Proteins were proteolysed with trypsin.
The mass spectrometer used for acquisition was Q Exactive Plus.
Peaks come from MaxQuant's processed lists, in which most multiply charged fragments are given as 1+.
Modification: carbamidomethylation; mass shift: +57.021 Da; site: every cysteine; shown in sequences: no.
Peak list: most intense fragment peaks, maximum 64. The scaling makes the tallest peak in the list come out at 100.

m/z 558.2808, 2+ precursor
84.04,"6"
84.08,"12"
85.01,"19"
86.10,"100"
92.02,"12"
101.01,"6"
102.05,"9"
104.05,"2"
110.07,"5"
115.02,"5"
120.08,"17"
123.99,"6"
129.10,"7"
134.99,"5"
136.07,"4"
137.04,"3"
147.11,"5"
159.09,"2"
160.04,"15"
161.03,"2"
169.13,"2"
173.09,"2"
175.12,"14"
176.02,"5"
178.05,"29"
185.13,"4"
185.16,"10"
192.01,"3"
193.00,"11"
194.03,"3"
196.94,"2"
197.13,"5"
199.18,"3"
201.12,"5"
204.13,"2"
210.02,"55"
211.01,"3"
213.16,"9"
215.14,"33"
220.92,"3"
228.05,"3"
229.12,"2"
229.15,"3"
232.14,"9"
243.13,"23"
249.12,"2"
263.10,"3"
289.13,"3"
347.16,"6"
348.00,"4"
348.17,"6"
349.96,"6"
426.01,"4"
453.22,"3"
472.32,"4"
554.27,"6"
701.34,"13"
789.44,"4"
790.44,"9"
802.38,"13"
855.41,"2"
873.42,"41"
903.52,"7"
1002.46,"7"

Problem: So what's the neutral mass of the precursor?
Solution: Applying (m/z − 1.00728) × 2 yields 1114.547 Da.

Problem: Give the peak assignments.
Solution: 175.12 y1 +R, 453.22 y3 +FM, 554.27 y4 +T, 701.34 y5 +F, 802.38 y6 +T, 873.42 y7 +A, 1002.46 y8 +E, 243.13 b2 +LE, 289.13 y2-NH3, 855.41 y7-H2O, 215.14 a2, 173.09 internal-AT, 249.12 internal-TF, 84.04 imm(E-H2O), 86.10 imm(L/I), 102.05 imm(E), 104.05 imm(M), 120.08 imm(F)

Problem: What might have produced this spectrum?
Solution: LEATFTFMR (confident)

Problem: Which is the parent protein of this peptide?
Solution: Odorant-binding protein 2a (OBP2A, Q9NY56), residues 62 to 70 (not unique: other genes encoding it, 1).

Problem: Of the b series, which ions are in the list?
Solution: b2.